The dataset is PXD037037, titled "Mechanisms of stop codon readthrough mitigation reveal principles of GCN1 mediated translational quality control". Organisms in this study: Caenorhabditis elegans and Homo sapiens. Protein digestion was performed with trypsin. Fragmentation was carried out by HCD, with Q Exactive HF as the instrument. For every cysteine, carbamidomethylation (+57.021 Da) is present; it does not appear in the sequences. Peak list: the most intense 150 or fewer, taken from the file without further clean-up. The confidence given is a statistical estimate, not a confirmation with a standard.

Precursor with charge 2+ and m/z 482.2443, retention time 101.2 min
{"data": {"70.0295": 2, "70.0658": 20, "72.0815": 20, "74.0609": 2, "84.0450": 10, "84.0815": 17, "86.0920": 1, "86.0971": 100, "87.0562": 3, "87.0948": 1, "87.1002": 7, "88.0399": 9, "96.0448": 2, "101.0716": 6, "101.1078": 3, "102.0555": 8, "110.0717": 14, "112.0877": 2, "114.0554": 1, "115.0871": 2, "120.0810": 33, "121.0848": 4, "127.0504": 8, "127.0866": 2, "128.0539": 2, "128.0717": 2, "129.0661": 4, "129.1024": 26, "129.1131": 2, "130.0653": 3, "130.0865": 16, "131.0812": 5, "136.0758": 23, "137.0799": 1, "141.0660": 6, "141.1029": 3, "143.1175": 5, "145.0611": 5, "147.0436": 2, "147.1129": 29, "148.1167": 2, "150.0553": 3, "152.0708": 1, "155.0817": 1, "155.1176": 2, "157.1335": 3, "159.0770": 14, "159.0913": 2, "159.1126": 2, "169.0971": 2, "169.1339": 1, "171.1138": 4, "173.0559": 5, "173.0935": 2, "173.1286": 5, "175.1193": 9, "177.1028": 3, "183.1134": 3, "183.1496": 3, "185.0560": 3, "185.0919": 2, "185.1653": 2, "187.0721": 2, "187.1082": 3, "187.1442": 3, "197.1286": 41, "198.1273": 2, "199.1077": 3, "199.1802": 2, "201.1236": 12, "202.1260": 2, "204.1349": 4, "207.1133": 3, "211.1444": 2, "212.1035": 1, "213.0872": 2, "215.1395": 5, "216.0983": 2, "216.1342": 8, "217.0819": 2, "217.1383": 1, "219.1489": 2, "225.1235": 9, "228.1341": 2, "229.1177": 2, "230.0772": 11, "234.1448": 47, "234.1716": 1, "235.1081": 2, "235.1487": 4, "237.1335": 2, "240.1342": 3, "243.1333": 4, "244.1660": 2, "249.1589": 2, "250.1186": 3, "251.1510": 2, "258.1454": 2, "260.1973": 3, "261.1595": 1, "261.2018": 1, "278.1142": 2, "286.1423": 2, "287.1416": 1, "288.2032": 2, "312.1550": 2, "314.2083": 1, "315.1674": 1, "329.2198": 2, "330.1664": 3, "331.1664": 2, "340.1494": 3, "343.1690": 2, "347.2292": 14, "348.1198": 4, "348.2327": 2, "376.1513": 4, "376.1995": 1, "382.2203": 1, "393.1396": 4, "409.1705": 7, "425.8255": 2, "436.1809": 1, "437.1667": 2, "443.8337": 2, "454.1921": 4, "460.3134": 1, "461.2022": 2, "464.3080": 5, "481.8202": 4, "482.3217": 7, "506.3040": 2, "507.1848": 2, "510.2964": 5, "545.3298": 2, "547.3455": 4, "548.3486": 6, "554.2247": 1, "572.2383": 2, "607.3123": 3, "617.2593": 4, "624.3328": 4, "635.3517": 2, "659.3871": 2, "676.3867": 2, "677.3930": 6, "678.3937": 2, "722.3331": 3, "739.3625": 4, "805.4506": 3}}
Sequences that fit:
* (pyro)-QLDNYLSK: confident
Molecular formula: C43H66N10O15; Precursor mass error: +3.3 ppm; Explained intensity: 55%; Bond coverage: 6 of 7; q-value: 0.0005; Organism: Caenorhabditis elegans; Order taken from the database: Q1-L2
Fragment ions: 147.1129: y1, 234.1448: y2, 347.2292: y3, 510.2964: y4, 624.3328: y5, 739.3625: y6, 225.1235: b2, 340.1494: b3, 454.1921: b4, 617.2593: b5, 129.1024: y1-H2O, 130.0865: y1-NH3, 216.1342: y2-H2O, 329.2198: y3-H2O, 607.3123: y5-NH3, 722.3331: y6-NH3, 207.1133: b2-H2O, 436.1809: b4-H2O, 437.1667: b4-NH3, 84.0450: a1, 197.1286: a2, 312.1550: a3, 173.1286: int. LS-CO, 183.1134: int. LS-H2O, 201.1236: int. LS, 229.1177: int. LD, 230.0772: int. DN, 250.1186: int. NY-CO, 278.1142: int. NY, 393.1396: int. DNY, 84.0815: Imm-K-NH3, 86.0971: Imm-L/I, 87.0562: Imm-N, 88.0399: Imm-D, 101.0716: Imm-Q, 101.1078: Imm-K, 136.0758: Imm-Y, 87.1002: Imm-L/I M+1, 137.0799: Imm-Y M+1, 148.1167: y1 M+1, 202.1260: int. LS M+1, 217.1383: y2-H2O M+1, 235.1487: y2 M+1, 348.2327: y3 M+1
Apparently also in the isolation window: GDLESLLSK, charge 2, m/z 481.26; its peaks: 173.0559: b2, 286.1423: b3, 460.3134: y4, 547.3455: y5, 676.3867: y6